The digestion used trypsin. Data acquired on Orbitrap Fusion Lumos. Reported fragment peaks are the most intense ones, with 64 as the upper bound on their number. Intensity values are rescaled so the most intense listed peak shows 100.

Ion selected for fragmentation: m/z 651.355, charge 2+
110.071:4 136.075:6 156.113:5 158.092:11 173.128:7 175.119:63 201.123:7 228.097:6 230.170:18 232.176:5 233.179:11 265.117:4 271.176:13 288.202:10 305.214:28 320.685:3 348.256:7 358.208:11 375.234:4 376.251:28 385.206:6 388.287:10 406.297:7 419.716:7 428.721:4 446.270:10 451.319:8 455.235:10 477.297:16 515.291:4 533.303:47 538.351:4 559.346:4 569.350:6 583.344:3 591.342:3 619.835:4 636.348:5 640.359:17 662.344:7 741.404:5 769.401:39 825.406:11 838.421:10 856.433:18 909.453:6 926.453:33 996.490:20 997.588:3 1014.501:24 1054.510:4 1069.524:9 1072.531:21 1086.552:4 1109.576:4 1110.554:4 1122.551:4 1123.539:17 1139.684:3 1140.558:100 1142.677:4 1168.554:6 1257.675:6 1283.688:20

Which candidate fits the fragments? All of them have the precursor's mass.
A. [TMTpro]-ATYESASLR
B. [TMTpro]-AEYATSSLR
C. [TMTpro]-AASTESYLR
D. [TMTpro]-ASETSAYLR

A

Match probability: 0.99
What each peak is: y1 at 175.12, y5 at 533.30, b4 at 769.40, y8 at 926.45, b1 at 376.25, whole tag at 305.21, b7 at 1014.50, b7-H2O at 996.49, b5 at 856.43, b3 at 640.36, b2 at 477.30, y2-NH3 at 271.18, y7 at 825.41, y3-NH3 at 358.21, y1-NH3 at 158.09, y4 at 446.27, b5-H2O at 838.42, y2 at 288.20, int(SL-CO) at 173.13, int(SL) at 201.12, a1 at 348.26, y6 at 662.34, immonium Y at 136.08, b6-H2O at 909.45, a4 at 741.40, b8-H2O at 1109.58, y3 at 375.23, y5-H2O at 515.29, int(TY) at 265.12